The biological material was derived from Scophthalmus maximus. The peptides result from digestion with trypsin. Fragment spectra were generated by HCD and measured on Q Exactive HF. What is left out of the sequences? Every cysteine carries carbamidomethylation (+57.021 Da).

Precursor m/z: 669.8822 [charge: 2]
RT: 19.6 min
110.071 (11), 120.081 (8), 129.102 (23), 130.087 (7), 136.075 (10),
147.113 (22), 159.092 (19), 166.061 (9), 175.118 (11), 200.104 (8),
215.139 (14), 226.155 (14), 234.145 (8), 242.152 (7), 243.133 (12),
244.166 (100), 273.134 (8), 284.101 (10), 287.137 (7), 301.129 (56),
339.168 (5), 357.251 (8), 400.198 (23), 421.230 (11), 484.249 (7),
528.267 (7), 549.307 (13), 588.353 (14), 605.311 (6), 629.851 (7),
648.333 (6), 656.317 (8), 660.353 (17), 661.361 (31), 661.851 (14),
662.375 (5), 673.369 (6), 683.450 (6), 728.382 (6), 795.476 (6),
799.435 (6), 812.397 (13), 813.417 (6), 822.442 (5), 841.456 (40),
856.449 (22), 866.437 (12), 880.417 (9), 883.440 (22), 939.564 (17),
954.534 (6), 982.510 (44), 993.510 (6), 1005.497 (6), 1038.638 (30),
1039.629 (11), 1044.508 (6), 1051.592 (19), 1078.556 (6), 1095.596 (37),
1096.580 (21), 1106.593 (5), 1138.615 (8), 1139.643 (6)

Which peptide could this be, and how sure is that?
1) YHVQQGVAVIPK - 99%

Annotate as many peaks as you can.
m/z 110.071: imm(H)
m/z 129.102: y1-H2O+
m/z 130.087: y1-NH3+
m/z 136.075: imm(Y)
m/z 147.113: y1+
m/z 226.155: y2-H2O+
m/z 244.166: y2+
m/z 273.134: a2+
m/z 301.129: b2+
m/z 357.251: y3+
m/z 400.198: b3+
m/z 588.353: y11++
m/z 656.317: b5+
m/z 661.361: precursor-NH3++
m/z 683.450: y7+
m/z 812.397: b7+
m/z 883.440: b8+
m/z 939.564: y9+
m/z 982.510: b9+
m/z 1038.638: y10+
m/z 1078.556: b10-NH3+
m/z 1095.596: b10+

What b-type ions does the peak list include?
b2, b3, b5, b7, b8, b9 and b10.

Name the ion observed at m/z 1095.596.
m/z 1095.596 is identified as b10+, representing the first 10 residues (YHVQQGVAVI), charge 1+.

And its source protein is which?
alcohol dehydrogenase (NADP(+)) (tat, A0A8D3E3R1), residues 460 to 471; it is shared, with other genes numbering 1.

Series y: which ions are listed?
y1, y2, y3, y7, y9, y10 and y11.